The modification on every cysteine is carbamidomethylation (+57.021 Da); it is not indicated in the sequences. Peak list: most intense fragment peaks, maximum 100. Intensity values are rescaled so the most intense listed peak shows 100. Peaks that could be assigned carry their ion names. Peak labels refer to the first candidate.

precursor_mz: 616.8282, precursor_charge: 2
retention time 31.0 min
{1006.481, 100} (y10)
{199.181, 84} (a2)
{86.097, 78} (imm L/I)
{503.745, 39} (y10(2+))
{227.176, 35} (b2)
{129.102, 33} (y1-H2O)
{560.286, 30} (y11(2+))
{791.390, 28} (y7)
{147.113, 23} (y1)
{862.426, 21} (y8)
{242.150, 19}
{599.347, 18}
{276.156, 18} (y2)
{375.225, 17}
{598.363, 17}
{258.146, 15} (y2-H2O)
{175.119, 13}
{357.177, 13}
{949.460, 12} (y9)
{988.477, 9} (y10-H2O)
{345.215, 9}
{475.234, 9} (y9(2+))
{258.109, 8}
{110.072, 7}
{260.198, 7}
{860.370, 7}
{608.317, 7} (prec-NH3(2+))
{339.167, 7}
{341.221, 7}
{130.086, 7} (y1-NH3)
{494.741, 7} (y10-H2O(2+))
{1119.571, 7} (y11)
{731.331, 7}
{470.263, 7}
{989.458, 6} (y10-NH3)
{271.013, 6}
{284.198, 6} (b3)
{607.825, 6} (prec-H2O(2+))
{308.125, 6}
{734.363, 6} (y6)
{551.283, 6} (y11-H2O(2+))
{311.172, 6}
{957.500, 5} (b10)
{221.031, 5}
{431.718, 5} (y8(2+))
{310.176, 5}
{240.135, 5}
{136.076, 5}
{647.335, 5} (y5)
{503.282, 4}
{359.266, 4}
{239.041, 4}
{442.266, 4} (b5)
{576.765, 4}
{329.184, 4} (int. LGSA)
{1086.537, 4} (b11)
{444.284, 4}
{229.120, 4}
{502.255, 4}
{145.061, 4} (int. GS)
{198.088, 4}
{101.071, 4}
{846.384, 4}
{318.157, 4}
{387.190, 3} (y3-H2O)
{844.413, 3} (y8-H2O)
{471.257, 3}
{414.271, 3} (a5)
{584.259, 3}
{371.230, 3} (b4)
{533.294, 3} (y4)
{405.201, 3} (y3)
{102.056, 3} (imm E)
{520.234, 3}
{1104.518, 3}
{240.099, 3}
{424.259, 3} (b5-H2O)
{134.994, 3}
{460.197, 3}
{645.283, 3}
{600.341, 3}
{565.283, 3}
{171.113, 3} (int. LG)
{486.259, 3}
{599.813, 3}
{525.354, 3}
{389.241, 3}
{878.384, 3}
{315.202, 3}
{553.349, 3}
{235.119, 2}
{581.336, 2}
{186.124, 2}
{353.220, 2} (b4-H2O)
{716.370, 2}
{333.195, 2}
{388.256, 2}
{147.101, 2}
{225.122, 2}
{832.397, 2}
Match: LLGSAGSNKEEK (confidence 0.99)
Elemental formula: C51H89N15O20; Theoretical neutral mass: 1231.6408 Da; Explained intensity: 68%; Bond coverage: 11 of 11; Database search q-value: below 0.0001; Organism: Homo sapiens; Neutral mass: 1231.642 Da; Order not fixed by the main ion series: none

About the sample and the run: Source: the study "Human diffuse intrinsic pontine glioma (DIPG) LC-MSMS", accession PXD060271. Sample: Homo sapiens. Recorded for this sample: material: cells; extract: anti-Flag immunoprecipitation. The digesting enzyme was trypsin. How were the spectra acquired? On Q Exactive HF, using HCD.